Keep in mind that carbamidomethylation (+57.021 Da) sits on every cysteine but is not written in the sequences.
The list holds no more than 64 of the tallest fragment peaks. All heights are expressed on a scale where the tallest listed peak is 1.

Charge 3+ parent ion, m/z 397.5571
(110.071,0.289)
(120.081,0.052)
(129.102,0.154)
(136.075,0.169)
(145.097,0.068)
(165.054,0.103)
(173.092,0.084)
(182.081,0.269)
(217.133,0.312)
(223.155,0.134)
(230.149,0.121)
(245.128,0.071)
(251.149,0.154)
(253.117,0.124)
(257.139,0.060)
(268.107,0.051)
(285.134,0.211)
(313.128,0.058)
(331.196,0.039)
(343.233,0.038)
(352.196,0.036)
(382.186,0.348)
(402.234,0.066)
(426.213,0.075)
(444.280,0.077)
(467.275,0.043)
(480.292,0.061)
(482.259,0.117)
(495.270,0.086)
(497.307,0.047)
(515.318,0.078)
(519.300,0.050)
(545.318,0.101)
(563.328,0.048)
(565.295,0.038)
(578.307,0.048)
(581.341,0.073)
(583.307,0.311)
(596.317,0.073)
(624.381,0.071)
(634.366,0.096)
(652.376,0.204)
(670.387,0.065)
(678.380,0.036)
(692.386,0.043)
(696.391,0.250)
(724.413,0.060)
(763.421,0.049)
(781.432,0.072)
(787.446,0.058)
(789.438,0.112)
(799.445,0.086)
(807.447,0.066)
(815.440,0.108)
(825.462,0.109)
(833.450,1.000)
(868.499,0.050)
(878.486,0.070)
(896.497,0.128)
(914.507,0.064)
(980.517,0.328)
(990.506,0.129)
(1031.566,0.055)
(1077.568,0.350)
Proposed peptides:
1. PFHITKTAYL: 75%
2. LPFHITKTAY: 15%
More than one sequence is compatible with the scan.
Neutral mass: 1189.649 Da
Annotated peaks (first sequence):
382.186 → b3
217.133 → a2
110.071 → immonium H
696.391 → y6
136.075 → immonium Y
896.497 → b8
825.462 → b7
495.270 → b4
444.280 → internal-ITKT
596.317 → b5
245.128 → b2
878.486 → b8-H2O
402.234 → internal-TKTA
807.447 → b7-H2O
480.292 → internal-HITK
724.413 → b6
120.081 → immonium F
868.499 → a8
578.307 → b5-H2O
467.275 → a4
331.196 → internal-TKT
343.233 → internal-ITK
352.196 → internal-HIT
678.380 → y6-H2O

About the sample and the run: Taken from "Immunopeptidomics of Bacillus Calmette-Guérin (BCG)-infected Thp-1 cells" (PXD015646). The study looks for mycobacterial peptides presented by HLA molecules on THP-1 macrophages infected with BCG, to find new tuberculosis vaccine antigens. HLA class I (W6/32) peptides were eluted from infected cells under several conditions (live or heat-killed BCG, with or without IFN-gamma plus anti-IL10, harvested at 1 or 7 days). Each sample was split into two HPLC fraction pools. Sample conditions: organism: Homo sapiens infected with Mycobacterium bovis BCG; strain: THP-1; material: macrophage-like cells (PMA-differentiated); treatment: infection with BCG-GFP; extract: HLA class I-bound peptides (W6/32 immunoprecipitation); fraction: pooled even HPLC fractions. The peptides were not produced by a protease digestion step. The data come from Orbitrap Fusion Lumos.